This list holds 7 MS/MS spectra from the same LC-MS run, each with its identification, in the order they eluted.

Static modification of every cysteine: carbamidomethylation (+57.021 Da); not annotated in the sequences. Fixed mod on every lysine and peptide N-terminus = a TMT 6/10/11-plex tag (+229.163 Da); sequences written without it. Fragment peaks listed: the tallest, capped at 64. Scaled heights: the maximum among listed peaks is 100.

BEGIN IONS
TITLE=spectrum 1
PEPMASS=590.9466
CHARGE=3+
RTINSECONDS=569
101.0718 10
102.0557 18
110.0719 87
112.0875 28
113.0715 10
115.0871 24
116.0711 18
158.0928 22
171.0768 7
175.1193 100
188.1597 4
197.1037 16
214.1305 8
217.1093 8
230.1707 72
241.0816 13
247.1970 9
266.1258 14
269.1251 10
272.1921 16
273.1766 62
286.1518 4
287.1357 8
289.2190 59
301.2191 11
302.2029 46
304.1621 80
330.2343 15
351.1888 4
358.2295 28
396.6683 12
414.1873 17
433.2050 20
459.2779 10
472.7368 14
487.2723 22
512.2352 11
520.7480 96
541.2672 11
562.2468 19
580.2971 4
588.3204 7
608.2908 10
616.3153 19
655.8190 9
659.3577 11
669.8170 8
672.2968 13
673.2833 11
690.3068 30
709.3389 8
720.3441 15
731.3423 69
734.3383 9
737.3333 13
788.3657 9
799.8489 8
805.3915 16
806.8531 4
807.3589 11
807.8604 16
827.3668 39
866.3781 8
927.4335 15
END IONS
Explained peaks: imm Q = 101.0718 | imm E = 102.0557 | imm H = 110.0719 | imm R-NH3 = 112.0875 | y1-NH3 = 158.0928 | y1 = 175.1193 | GR internal = 214.1305 | y3++ = 217.1093 | tag ion = 230.1707 | HQ internal = 266.1258 | y2-H2O = 286.1518 | y2-NH3 = 287.1357 | y2 = 304.1621 | a1 = 330.2343 | GRH internal = 351.1888 | b1 = 358.2295 | y6++ = 414.1873 | y3 = 433.2050 | a2 = 459.2779 | b6++ = 472.7368 | b2 = 487.2723 | y8-NH3++ = 512.2352 | y8++ = 520.7480 | b7++ = 541.2672 | y4 = 562.2468 | a3 = 588.3204 | b3 = 616.3153 | b9++ = 669.8170 | y5-H2O = 672.2968 | y5-NH3 = 673.2833 | y5 = 690.3068 | b4 = 731.3423 | b10++ = 734.3383 | b5 = 788.3657 | y6 = 827.3668 | b6-NH3 = 927.4335
Best candidate: QEEDGRHQEEER
Assignment confidence: near certain
PTMs: only the fixed ones
Calculated mass: 1769.8132 Da
Bonds covered: 11 of 11
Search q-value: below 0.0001
Protein's organism: Mus musculus
Stretches of unproven order: none

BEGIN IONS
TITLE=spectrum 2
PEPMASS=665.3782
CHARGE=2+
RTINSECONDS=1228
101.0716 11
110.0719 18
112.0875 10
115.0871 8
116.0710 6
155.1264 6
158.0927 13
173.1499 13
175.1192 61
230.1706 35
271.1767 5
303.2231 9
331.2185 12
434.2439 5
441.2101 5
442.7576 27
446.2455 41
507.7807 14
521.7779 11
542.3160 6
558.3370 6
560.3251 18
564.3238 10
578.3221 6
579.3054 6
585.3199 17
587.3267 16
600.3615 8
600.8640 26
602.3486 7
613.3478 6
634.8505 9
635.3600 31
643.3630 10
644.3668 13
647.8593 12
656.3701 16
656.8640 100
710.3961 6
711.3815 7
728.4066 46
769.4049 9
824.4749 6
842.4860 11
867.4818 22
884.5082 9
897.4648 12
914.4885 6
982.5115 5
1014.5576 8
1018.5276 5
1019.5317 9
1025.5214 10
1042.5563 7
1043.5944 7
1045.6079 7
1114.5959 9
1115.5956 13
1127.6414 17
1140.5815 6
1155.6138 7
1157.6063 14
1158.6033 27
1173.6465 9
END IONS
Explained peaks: imm Q = 101.0716 | imm R-NH3 = 112.0875 | y1-NH3 = 158.0927 | y1 = 175.1192 | tag ion = 230.1706 | y2-NH3 = 271.1767 | a1 = 303.2231 | b1 = 331.2185 | y7-NH3++ = 434.2439 | PSQQ internal = 441.2101 | y7++ = 442.7576 | b2 = 446.2455 | b7++ = 521.7779 | b8++ = 578.3221 | b3-NH3 = 585.3199 | b3 = 602.3486 | y5-H2O = 613.3478 | prec-H2O++ = 656.3701 | prec-NH3++ = 656.8640 | y6-H2O = 710.3961 | y6-NH3 = 711.3815 | y6 = 728.4066 | b5-NH3 = 769.4049 | y7-NH3 = 867.4818 | y7 = 884.5082 | b6-NH3 = 897.4648 | b6 = 914.4885 | y8-NH3 = 982.5115 | a7 = 1014.5576 | b7-NH3 = 1025.5214 | b7 = 1042.5563
Best candidate: TDRPSQQLR
Assignment confidence: near certain
PTMs: only the fixed ones
Calculated mass: 1328.7364 Da
Bonds covered: 6 of 8
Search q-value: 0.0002
Protein's organism: Escherichia coli
Stretches of unproven order: P4-Q6

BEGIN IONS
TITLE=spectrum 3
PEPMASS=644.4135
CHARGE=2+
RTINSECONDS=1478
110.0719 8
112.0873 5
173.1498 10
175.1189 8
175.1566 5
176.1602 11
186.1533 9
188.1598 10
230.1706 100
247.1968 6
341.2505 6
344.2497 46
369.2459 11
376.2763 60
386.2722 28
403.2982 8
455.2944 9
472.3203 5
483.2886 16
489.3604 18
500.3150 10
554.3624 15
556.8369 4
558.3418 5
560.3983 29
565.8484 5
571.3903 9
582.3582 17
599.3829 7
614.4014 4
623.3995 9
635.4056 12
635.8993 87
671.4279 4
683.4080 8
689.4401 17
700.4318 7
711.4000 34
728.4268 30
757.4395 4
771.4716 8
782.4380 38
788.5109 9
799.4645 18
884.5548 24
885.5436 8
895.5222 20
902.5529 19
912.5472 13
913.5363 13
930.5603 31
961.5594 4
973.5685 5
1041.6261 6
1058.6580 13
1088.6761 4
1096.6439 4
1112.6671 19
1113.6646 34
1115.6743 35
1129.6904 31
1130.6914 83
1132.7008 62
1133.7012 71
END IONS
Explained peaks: imm R-NH3 = 112.0873 | tag ion = 230.1706 | y1 = 376.2763 | b1 = 386.2722 | a2 = 472.3203 | b2-NH3 = 483.2886 | y2 = 489.3604 | b2 = 500.3150 | y3 = 560.3983 | a3 = 571.3903 | b3-NH3 = 582.3582 | b3 = 599.3829 | prec-H2O++ = 635.4056 | prec-NH3++ = 635.8993 | y4-H2O = 671.4279 | y4 = 689.4401 | a4 = 700.4318 | b4-NH3 = 711.4000 | b4 = 728.4268 | a5 = 771.4716 | b5-NH3 = 782.4380 | y5 = 788.5109 | b5 = 799.4645 | a6 = 884.5548 | b6-NH3 = 895.5222 | y6 = 902.5529 | b6 = 912.5472
Best candidate: RNVEAIK
Assignment confidence: near certain
PTMs: only the fixed ones
Calculated mass: 1286.8076 Da
Bonds covered: 6 of 6
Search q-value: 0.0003
Protein's organism: Mus musculus
Stretches of unproven order: none

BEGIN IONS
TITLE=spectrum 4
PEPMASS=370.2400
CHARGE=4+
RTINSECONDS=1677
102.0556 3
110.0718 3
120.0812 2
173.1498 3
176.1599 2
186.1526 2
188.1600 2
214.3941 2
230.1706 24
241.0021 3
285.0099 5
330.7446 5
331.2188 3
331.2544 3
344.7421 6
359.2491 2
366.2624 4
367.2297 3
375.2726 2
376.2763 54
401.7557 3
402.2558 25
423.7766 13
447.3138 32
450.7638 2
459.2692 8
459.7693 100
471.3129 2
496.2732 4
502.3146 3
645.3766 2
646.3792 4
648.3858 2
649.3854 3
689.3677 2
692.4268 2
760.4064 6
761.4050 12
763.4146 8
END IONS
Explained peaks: tag ion = 230.1706 | b1 = 331.2188 | b2++ = 344.7421 | y1-NH3 = 359.2491 | y1 = 376.2763 | b3++ = 402.2558 | y2 = 447.3138 | b4-H2O++ = 450.7638 | b4++ = 459.7693
Best candidate: TKDDLAK
Assignment confidence: very likely
PTMs: only the fixed ones
Calculated mass: 1476.9120 Da
Bonds covered: 6 of 6
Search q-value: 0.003
Protein's organism: Mus musculus
Stretches of unproven order: none

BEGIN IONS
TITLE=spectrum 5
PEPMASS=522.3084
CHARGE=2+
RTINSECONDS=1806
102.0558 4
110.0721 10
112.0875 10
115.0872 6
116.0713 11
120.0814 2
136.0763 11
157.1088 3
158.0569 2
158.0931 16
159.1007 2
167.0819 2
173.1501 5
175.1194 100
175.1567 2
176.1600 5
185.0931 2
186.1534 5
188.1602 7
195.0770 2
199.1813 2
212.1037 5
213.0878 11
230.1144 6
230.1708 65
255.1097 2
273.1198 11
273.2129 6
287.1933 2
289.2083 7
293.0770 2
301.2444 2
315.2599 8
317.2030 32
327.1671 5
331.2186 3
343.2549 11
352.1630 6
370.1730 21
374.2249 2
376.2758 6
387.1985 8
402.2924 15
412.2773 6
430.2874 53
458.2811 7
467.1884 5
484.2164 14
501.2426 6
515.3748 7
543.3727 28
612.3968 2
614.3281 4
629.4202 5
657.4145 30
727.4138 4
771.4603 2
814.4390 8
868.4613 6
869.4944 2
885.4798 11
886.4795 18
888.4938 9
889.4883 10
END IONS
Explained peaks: imm R-NH3 = 112.0875 | y1-H2O = 157.1088 | y1-NH3 = 158.0931 | y1 = 175.1194 | PD-CO internal = 185.0931 | NP internal = 212.1037 | PD internal = 213.0878 | tag ion = 230.1708 | y2-NH3 = 273.1198 | a1 = 289.2083 | b1 = 317.2030 | y3-NH3 = 370.1730 | y3 = 387.1985 | a2 = 402.2924 | b2-H2O = 412.2773 | b2 = 430.2874 | y4-NH3 = 484.2164 | y4 = 501.2426 | a3 = 515.3748 | b3 = 543.3727 | y5 = 614.3281 | a4 = 629.4202 | b4 = 657.4145 | y6 = 727.4138 | b6 = 869.4944
Best candidate: SLINPDR
Assignment confidence: near certain
PTMs: only the fixed ones
Calculated mass: 1042.5974 Da
Bonds covered: 5 of 6
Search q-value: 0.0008
Protein's organism: Mus musculus
Stretches of unproven order: P5-D6

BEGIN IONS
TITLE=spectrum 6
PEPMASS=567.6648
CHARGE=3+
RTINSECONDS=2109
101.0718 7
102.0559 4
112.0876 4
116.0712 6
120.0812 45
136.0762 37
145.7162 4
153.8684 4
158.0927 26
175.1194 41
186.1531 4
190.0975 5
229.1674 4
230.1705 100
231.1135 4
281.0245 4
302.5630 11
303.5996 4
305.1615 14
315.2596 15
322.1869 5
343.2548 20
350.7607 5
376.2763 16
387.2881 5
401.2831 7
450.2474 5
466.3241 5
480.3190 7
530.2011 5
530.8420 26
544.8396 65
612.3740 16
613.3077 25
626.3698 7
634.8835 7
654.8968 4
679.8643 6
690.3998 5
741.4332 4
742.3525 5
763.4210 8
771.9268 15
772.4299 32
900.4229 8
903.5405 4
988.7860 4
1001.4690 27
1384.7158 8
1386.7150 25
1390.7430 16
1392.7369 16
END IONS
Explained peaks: imm Q = 101.0718 | imm E = 102.0559 | imm R-NH3 = 112.0876 | imm F = 120.0812 | imm Y = 136.0762 | y1-NH3 = 158.0927 | y1 = 175.1194 | tag ion = 230.1705 | y2-NH3 = 305.1615 | a1 = 315.2596 | y2 = 322.1869 | b1 = 343.2548 | b2++ = 350.7607 | b3++ = 401.2831 | y3 = 450.2474 | b5++ = 480.3190 | b6++ = 544.8396 | y4 = 613.3077 | b7++ = 626.3698 | y9++ = 679.8643 | b8++ = 690.3998 | y5 = 742.3525 | y7 = 900.4229 | y8 = 1001.4690
Best candidate: LKTGTEYQFR
Assignment confidence: near certain
PTMs: only the fixed ones
Calculated mass: 1699.9663 Da
Bonds covered: 8 of 9
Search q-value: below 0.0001
Protein's organism: Mus musculus
Stretches of unproven order: G4-T5

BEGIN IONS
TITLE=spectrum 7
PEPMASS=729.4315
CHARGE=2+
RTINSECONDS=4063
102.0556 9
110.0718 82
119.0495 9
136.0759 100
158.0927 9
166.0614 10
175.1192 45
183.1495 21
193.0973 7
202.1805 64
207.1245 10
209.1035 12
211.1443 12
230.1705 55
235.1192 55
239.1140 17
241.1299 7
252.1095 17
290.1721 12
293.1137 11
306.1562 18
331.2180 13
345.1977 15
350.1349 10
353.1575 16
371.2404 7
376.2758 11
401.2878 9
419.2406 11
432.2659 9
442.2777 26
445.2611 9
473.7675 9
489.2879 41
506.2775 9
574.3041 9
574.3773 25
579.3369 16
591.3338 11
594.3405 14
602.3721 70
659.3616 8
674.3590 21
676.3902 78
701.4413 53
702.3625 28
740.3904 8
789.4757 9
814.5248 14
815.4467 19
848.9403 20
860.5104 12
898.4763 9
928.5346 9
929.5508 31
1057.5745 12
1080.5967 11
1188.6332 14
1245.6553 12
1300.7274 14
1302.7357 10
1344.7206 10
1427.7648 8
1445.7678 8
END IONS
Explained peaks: imm E = 102.0556 | y1-NH3 = 158.0927 | y1 = 175.1192 | tag ion = 230.1705 | y3 = 401.2878 | b2 = 445.2611 | b3 = 574.3041 | b4 = 702.3625 | b5 = 815.4467 | b6 = 928.5346 | b7 = 1057.5745
Best candidate: SQEQILEILR
Assignment confidence: very likely
PTMs: only the fixed ones
Calculated mass: 1456.8452 Da
Bonds covered: 7 of 9
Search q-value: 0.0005
Protein's organism: Mus musculus
Stretches of unproven order: S1-Q2

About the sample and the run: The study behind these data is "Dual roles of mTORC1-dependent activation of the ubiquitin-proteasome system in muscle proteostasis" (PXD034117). Organism of origin: Mus musculus. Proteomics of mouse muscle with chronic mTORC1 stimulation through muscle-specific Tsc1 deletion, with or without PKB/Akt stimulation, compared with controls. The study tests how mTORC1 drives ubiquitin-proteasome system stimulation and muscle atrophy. Conditions of this sample: material: skeletal muscle. Proteolytic enzyme: trypsin. Measured on Q Exactive HF.